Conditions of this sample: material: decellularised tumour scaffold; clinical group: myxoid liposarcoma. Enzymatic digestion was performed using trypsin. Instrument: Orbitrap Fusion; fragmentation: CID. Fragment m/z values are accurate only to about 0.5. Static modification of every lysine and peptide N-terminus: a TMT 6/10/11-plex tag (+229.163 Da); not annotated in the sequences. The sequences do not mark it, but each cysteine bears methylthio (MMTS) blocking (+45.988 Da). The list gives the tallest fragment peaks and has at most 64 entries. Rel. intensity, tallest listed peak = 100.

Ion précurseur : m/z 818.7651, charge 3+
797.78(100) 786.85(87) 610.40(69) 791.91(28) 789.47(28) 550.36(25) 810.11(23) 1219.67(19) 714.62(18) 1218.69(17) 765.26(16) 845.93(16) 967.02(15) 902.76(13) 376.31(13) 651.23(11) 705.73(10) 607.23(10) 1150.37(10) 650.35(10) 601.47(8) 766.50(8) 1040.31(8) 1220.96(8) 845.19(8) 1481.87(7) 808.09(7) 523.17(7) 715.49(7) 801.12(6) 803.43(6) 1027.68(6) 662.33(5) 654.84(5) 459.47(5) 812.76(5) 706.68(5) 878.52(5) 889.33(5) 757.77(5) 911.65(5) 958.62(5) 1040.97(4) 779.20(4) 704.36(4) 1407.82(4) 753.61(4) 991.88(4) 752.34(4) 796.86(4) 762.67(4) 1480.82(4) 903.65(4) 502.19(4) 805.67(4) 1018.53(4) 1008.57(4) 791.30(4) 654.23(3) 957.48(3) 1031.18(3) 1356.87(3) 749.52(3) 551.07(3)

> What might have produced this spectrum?
KFSYDLSQCINQM(+15.99)K
Estimated probability: 99%

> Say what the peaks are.
376.31 → y1
523.17 → y2
550.36 → b5^2+
607.23 → b6^2+
650.35 → b7^2+
651.23 → y3
705.73 → b8-H2O^2+ or b8-NH3^2+
714.62 → b8^2+
765.26 → y4
803.43 → b3-H2O
812.76 → precursor-H2O^3+
845.93 → b10^2+
878.52 → y5
902.76 → b11^2+
1040.31 → b13^2+

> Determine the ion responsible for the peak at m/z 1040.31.
The ion b13^2+ gives the peak at m/z 1040.31; it corresponds to the first 13 residues (KFSYDLSQCINQM), charge 2+.

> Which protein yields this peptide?
Golgi membrane protein 1 (GOLM1, Q8NBJ4), residues 151 to 164.

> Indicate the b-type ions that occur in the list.
b5, b6, b7, b8, b10, b11 and b13.

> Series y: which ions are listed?
y1, y2, y3, y4 and y5.